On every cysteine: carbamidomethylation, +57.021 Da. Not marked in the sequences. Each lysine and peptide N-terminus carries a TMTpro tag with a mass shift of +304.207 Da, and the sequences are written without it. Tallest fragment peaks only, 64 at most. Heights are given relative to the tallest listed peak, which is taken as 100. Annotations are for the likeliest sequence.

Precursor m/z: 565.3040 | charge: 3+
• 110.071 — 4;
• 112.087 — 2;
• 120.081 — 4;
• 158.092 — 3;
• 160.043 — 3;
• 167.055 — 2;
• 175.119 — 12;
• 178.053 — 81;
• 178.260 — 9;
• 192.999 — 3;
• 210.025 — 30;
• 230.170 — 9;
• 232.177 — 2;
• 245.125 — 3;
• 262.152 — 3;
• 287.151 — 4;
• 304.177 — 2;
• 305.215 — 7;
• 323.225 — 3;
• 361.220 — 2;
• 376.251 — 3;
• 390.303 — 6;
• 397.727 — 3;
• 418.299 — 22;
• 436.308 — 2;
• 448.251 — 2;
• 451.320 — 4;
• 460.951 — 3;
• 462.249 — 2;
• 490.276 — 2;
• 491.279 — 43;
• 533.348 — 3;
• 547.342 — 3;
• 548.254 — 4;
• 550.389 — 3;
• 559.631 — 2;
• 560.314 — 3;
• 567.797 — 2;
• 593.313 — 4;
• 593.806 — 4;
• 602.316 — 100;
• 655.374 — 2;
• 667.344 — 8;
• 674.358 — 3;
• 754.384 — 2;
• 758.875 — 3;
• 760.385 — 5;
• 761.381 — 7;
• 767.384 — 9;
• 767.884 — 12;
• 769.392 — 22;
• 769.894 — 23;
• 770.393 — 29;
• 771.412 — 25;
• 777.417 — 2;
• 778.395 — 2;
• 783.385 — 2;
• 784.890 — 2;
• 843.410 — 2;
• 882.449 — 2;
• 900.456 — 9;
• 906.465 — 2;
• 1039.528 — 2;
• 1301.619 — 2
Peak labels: 112.087 [imm(R-NH3)], 120.081 [imm(F)], 158.092 [y1-NH3], 175.119 [y1], 245.125 [y2-NH3], 262.152 [y2], 304.177 [FR internal], 305.215 [intact tag], 361.220 [y3], 376.251 [b1], 397.727 [b4²⁺], 462.249 [b5²⁺], 491.279 [b2], 559.631 [precursor-NH3³⁺], 560.314 [y5], 567.797 [b7²⁺], 593.313 [y10-H2O²⁺], 593.806 [y10-NH3²⁺], 602.316 [y10²⁺], 667.344 [b9²⁺], 674.358 [y6], 754.384 [y7-NH3], 771.412 [y7], 777.417 [b4-NH3], 882.449 [y8-H2O], 900.456 [y8], 906.465 [b5-NH3], 1039.528 [y9-NH3], 1301.619 [y11-NH3]
Putative peptide: ADFREPNAQVSR (confidence 99%)
Bonds covered: 9 of 11
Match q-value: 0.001
Source protein: OCIA domain-containing protein 1 (Ociad1, Q9CRD0)
Species: Mus musculus
Measured neutral mass: 1692.890 Da

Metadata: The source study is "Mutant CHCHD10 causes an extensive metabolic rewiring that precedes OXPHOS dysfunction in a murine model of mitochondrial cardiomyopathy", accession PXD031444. Biological source: Mus musculus. The sample: material: heart. Digestion of the proteins employed trypsin. Instrument: Orbitrap Fusion Lumos; fragmentation: HCD.